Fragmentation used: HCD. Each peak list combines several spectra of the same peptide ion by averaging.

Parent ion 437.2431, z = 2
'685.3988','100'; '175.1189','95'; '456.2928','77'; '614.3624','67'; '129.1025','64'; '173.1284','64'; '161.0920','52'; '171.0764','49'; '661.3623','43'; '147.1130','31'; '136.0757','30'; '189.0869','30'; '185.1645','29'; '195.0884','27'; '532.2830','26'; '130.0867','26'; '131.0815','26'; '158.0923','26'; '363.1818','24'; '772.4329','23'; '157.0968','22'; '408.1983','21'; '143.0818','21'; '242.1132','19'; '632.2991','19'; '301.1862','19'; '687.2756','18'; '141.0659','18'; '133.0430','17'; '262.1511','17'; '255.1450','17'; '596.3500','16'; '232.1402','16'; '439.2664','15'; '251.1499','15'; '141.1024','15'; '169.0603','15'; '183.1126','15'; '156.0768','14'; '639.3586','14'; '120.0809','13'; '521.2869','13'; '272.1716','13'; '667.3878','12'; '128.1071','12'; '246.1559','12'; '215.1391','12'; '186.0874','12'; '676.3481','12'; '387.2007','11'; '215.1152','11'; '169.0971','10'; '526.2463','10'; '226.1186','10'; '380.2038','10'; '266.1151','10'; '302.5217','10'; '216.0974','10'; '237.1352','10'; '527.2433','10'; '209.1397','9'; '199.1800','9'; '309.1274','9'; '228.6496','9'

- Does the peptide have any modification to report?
  No.

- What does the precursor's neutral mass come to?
  Multiplying (m/z − 1.00728) by 2 gives a neutral mass of 872.472 Da.

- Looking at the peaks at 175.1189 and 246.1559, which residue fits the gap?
  A difference of 71.0370 is observed; it matches alanine (A), residue mass 71.0371.

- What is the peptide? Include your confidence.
  TSAGTPLAR, 0.99

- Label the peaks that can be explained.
  y1-NH3+: 158.09
a2+: 161.09
b2-H2O+: 171.08
y1+: 175.12
b2+: 189.09
int SAG: 216.10
y4++: 228.65
b3-H2O+: 242.11
y2+: 246.16
y4-NH3+: 439.27
y4+: 456.29
y6-H2O+: 596.35
y6+: 614.36
y7-H2O+: 667.39
y7+: 685.40
y8+: 772.43

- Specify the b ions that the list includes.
  b2.

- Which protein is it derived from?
  HTH-type transcriptional regulator HexR (hexR, P46118), residues 209 to 217.

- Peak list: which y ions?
  y1, y2, y4, y6, y7 and y8.